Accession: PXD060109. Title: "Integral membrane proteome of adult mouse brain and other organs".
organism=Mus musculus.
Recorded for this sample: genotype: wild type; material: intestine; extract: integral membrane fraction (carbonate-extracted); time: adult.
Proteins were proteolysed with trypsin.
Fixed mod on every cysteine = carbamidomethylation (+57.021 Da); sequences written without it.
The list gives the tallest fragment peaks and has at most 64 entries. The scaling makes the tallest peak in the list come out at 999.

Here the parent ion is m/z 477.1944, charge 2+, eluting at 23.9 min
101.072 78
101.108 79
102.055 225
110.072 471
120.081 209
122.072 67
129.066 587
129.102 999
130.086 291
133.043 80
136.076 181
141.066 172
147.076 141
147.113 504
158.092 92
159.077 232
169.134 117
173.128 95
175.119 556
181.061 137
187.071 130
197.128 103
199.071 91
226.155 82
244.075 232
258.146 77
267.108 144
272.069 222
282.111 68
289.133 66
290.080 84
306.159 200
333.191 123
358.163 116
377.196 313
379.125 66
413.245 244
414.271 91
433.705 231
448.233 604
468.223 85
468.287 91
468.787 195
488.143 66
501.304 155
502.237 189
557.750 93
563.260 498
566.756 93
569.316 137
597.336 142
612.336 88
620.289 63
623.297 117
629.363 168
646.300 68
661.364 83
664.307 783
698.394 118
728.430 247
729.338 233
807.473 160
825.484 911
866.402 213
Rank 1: ECTDAAMR (very strong)
Modified residues: only the fixed ones
Monoisotopic mass: 952.3743 Da
Backbone bonds with an ion: 6 of 7
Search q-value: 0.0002
Protein's organism: Mus musculus
Observed mass: 952.374 Da
Stretches of unproven order: E1-C2
Identified fragments:
| m/z | ion |
|---|---|
| 102.06 | a1 |
| 133.04 | immonium C(cam) |
| 158.09 | y1-NH3 |
| 175.12 | y1 |
| 272.07 | b2-H2O |
| 289.13 | y2-NH3 |
| 290.08 | b2 |
| 306.16 | y2 |
| 377.20 | y3 |
| 448.23 | y4 |
| 488.14 | b4-H2O |
| 563.26 | y5 |
| 646.30 | y6-H2O |
| 664.31 | y6 |